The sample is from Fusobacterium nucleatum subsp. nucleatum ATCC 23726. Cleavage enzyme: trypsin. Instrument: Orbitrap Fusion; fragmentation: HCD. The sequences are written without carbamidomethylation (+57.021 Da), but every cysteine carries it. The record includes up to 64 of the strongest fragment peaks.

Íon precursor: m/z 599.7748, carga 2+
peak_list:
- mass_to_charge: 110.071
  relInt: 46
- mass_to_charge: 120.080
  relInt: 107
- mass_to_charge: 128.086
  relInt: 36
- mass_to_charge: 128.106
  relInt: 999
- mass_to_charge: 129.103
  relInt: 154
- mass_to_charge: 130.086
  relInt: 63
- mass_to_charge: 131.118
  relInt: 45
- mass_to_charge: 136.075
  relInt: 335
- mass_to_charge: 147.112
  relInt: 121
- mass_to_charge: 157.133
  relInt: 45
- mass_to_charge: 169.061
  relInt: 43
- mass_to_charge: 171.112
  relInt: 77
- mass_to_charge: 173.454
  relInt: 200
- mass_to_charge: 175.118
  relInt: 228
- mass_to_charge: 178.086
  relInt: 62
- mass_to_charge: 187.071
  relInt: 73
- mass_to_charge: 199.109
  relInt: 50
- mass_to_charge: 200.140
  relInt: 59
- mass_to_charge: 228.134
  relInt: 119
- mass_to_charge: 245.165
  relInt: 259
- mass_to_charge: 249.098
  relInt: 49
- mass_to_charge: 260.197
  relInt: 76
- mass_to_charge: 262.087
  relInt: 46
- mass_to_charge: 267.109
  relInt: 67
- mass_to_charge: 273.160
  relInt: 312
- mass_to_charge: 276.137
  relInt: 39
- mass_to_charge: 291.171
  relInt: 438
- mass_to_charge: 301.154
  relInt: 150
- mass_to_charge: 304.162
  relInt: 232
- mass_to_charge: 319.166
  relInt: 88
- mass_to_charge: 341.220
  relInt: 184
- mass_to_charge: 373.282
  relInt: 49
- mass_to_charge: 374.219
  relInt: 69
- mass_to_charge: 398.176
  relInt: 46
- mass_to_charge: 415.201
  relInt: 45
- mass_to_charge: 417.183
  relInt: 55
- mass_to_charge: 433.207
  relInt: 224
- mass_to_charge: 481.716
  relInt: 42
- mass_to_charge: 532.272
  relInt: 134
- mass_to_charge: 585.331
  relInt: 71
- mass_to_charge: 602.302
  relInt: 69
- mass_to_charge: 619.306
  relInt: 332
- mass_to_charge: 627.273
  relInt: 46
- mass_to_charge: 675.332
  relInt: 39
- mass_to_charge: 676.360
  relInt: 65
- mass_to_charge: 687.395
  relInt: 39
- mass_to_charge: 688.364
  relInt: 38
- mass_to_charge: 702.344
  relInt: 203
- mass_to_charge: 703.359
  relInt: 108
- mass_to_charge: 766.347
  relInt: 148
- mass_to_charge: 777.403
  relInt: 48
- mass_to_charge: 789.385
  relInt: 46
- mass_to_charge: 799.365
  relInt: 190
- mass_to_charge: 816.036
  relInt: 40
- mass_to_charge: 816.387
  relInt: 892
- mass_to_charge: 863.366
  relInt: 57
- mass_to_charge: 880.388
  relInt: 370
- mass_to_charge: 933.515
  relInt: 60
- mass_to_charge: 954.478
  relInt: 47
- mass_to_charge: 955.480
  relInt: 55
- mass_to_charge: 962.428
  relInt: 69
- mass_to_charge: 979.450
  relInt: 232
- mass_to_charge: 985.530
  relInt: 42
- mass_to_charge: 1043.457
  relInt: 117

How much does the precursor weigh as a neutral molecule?
The value is 1197.535 Da, the product of (m/z − 1.00728) and 2.

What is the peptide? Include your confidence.
(ac)-LYNM(ox)SVEER
ID confidence: 0.85
Runners-up: other [0.15]

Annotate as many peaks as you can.
* 175.12 = y1
* 304.16 = y2
* 532.27 = y4
* 619.31 = y5
* 880.39 = y7
* 1043.46 = y8
* 319.17 = b2
* 433.21 = b3
* 766.35 = b6
* 702.34 = y6-64
* 816.39 = y7-64
* 863.37 = y7-17
* 979.45 = y8-64
* 301.15 = b2-18
* 415.20 = b3-18
* 128.11 = a1
* 291.17 = a2
* 262.09 = int. NM(ox)
* 136.08 = immonium Y

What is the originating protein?
Glycosyltransferase, group 1 family protein (HMPREF0397_1952, D5RFG7), residues 361 to 369.

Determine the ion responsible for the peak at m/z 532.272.
The ion y4 accounts for m/z 532.272: the last 4 residues (VEER), charge 1+.